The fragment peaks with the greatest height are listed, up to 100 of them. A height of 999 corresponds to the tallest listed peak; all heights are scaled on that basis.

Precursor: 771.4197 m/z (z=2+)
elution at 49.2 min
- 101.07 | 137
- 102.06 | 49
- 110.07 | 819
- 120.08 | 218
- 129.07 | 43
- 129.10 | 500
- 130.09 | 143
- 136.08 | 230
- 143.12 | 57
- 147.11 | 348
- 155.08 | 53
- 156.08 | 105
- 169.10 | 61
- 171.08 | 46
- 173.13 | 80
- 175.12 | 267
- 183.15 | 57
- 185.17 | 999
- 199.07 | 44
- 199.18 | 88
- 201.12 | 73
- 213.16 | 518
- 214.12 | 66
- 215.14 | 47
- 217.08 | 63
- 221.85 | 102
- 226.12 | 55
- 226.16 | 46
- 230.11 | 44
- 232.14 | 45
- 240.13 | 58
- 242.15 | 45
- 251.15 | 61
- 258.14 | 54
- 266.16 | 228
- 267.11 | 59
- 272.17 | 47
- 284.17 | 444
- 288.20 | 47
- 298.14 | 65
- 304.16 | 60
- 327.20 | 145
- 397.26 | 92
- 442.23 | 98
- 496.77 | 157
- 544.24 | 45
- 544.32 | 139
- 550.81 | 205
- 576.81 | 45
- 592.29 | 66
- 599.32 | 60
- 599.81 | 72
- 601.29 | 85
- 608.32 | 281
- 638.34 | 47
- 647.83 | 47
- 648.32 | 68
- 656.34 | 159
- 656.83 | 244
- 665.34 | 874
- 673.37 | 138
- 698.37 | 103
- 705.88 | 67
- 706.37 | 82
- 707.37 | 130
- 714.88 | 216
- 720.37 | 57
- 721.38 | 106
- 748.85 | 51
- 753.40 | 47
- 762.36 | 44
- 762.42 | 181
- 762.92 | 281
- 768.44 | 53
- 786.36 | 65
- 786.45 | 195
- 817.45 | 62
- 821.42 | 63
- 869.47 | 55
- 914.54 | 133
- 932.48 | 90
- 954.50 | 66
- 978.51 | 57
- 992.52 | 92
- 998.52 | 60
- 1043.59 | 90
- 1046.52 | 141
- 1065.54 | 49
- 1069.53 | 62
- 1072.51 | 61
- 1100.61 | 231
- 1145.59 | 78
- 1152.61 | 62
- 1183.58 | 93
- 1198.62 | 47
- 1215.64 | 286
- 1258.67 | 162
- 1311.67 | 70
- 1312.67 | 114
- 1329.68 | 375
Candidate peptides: {"LVNN(deam)GEKLEFLHK": "99%"}
Modifications: deamidation on N4
Formula: C70H112N18O21
From protein: Splicing factor 3B subunit 3 (SF3B3, Q15393)
Location: 930-942
Organism: Homo sapiens
Assignments:
a2 185.17
y11²⁺ 665.34
H immonium 110.07
b2 213.16
y1-H2O 129.10
y2 284.17
y11 1329.68
y1 147.11
y10 1215.64
y10²⁺ 608.32
y11-NH3²⁺ 656.83
y9 1100.61
y2-H2O 266.16
F immonium 120.08
y12²⁺ 714.88
y9²⁺ 550.81
y6 786.45
b11 1258.67
y5-NH3 656.34
b3 327.20
y1-NH3 130.09
y4 544.32
y5 673.37
y7 914.54
b12²⁺ 698.37
b4 442.23
y3 397.26
y8 1043.59
y12-NH3²⁺ 706.37
b10 1145.59
y10-NH3²⁺ 599.81
y11-H2O 1311.67
y12-H2O²⁺ 705.88
int. VN 214.12
int. LH 251.15
b9 998.52
y10-H2O²⁺ 599.32
int. EK-H2O 240.13
b8 869.47
int. EK 258.14
y6-H2O 768.44
E immonium 102.06
y10-NH3 1198.62

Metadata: This sample is of Homo sapiens origin. Protease: trypsin. The experiment used HCD for fragmentation.